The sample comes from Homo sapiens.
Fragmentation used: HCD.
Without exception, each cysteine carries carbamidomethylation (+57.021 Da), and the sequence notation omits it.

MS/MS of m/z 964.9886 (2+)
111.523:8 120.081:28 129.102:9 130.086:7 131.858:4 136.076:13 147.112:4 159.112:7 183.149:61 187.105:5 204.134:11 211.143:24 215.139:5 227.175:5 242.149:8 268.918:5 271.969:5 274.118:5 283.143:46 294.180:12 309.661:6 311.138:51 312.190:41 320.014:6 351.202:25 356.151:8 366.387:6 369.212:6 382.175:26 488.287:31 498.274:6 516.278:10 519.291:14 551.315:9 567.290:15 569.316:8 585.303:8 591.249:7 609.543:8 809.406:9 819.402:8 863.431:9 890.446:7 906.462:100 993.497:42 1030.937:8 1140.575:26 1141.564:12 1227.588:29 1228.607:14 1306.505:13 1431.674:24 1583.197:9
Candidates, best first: {"SVPLTGFSFSPGNSSLFGK": "99%"}
Molecular formula: C89H133N21O27
Mass error: -2.8 ppm
Cleavages seen: 11 of 18
Protein match: Nuclear pore complex protein Nup50 (NUP50, Q9UKX7)
Order not shown by the fragments: S1-V2, P3-T5, G6-F7, G12-S14, S15-L16
Ion assignments:
immonium F 120.08
y1-H2O 129.10
y1-NH3 130.09
y1 147.11
a2 159.11
b2 187.11
y2 204.13
int. PLT-H2O 294.18
int. PLT 312.19
y3 351.20
int. PLTG 369.21
int. FSF 382.18
int. PLTGF 516.28
y5 551.32
y8 809.41
y17-NH3^2+ 863.43
y9 906.46
y10 993.50
y11 1140.58
y12 1227.59
y14 1431.67